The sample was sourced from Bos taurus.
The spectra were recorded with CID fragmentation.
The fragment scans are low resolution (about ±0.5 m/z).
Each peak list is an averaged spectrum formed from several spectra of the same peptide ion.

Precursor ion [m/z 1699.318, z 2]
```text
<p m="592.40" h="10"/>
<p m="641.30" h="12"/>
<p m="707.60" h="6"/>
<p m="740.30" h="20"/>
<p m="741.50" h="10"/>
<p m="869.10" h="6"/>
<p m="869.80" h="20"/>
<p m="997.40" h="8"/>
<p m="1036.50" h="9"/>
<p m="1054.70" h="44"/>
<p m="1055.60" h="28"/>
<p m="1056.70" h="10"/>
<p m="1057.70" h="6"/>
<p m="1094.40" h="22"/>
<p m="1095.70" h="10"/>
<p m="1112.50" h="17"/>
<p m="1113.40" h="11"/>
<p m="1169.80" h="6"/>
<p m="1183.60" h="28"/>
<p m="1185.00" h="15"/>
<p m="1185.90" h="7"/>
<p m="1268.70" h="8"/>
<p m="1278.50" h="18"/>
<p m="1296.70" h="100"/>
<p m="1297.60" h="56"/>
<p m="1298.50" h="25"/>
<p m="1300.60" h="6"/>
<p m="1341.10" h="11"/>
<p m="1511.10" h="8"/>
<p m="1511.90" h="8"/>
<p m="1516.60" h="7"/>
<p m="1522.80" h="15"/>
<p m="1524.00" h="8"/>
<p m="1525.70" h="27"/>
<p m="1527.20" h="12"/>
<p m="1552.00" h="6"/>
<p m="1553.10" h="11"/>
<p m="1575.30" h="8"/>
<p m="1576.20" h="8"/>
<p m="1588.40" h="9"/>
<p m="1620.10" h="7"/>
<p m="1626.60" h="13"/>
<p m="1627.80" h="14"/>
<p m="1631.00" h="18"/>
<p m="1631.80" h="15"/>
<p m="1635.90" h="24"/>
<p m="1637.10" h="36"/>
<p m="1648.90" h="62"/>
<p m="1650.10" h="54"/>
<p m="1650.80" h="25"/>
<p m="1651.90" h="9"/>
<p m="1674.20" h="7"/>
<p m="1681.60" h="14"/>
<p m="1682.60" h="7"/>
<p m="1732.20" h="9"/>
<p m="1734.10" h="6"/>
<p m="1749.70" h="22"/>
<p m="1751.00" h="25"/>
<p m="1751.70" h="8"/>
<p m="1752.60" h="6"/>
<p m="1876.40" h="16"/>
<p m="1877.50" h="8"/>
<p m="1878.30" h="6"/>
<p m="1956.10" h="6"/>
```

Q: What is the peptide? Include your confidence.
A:
#1 SHCIAEVEKDAIPENLPPLTADFAEDKDVCK (99%)

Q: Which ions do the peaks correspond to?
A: 1296.70 [b12]; 1648.90 [y15]; 1297.60 [b12 iso1]; 1650.10 [y15 iso1]; 1054.70 [y9]; 1637.10 [b15]; 1183.60 [b11]; 1055.60 [y9 iso1]; 1749.70 [b16]; 1094.40 [b10-H2O]; 740.30 [b7]; 1278.50 [b12-H2O]; 1112.50 [b10]; 1522.80 [b14]; 1626.60 [b30++]; 641.30 [b6]; 1113.40 [b10 iso1]; 1095.70 [b10-NH3]; 592.40 [y5]; 1036.50 [y9-H2O]; 1268.70 [a12]; 1524.00 [b14 iso1]; 997.40 [b9]; 707.60 [y6]; 1552.00 [y14]; 1169.80 [y10]

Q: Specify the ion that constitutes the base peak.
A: The ion observed at m/z 1296.70 is b12. It represents the first 12 residues (SHCIAEVEKDAI), charge 1+.